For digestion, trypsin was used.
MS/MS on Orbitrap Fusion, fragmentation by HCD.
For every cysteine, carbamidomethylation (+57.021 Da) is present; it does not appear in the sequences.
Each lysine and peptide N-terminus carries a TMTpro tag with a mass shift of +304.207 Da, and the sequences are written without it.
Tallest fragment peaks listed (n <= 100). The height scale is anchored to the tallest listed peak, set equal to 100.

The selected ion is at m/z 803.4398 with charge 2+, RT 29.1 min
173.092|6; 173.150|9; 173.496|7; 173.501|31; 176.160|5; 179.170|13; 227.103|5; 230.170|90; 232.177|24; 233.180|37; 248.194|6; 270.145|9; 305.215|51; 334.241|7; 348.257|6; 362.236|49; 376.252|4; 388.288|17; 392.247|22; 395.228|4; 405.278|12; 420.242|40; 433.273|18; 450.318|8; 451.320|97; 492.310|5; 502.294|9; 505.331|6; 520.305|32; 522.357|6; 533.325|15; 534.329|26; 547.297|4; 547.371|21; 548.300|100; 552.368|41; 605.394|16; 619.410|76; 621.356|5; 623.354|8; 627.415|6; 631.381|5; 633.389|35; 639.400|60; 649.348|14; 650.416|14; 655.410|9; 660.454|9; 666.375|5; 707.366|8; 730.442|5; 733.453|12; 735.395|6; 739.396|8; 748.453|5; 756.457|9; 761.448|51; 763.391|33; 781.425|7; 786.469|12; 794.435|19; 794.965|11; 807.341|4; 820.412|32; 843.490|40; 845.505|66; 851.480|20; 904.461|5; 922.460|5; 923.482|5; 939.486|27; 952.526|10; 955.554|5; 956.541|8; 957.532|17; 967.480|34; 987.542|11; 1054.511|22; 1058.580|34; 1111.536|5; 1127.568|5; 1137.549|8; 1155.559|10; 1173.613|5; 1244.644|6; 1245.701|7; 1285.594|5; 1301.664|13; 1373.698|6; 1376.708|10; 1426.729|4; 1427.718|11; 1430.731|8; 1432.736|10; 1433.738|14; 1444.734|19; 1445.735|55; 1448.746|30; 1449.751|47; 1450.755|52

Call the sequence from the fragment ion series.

The precursor ion (m/z 803.4398, charge 2+) has a neutral mass of 1604.865 Da.

Reading from the C-terminal end, the y series starts at water plus a proton (19.018):
y1 451.320: +432.302 = K(+304.21)
y2 552.368: +101.048 = T
y3 639.400: +87.032 = S
y4 786.469: +147.069 = F
y5 843.490: +57.021 = G
y6 957.532: +114.042 = N
y7 1058.580: +101.048 = T
y8 1173.613: +115.033 = D
y9 1244.644: +71.031 = A
Step from the final y ion to the whole peptide (MH+): 361.23 = G with the terminal +304.21

The b series is read from the N-terminus and starts from a proton (1.007):
b1 362.236: +361.229 = G with the terminal +304.21
b2 433.273: +71.037 = A
b3 548.300: +115.027 = D
b4 649.348: +101.048 = T
b5 763.391: +114.043 = N
b6 820.412: +57.021 = G
b7 967.480: +147.068 = F
b8 1054.511: +87.031 = S
b9 1155.559: +101.048 = T
From the end of the b ladder to the whole peptide (MH+, less water): 432.30 = K(+304.21)

With a calculated mass of 1604.866 Da, GADTNGFSTK is the matched peptide.

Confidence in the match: 0.99
Fragment annotation: y1 at 451.320 | y2 at 552.368 | y3 at 639.400 | y4 at 786.469 | y5 at 843.490 | y6 at 957.532 | y7 at 1058.580 | y8 at 1173.613 | y9 at 1244.644 | b1 at 362.236 | b2 at 433.273 | b3 at 548.300 | b4 at 649.348 | b5 at 763.391 | b6 at 820.412 | b7 at 967.480 | b8 at 1054.511 | b9 at 1155.559 | b9-H2O at 1137.549 | a1 at 334.241 | a2 at 405.278 | a3 at 520.305 | a4 at 621.356 | a5 at 735.395 | a7 at 939.486 | a9 at 1127.568 | precursor-H2O 2+ at 794.435 | intact tag at 305.215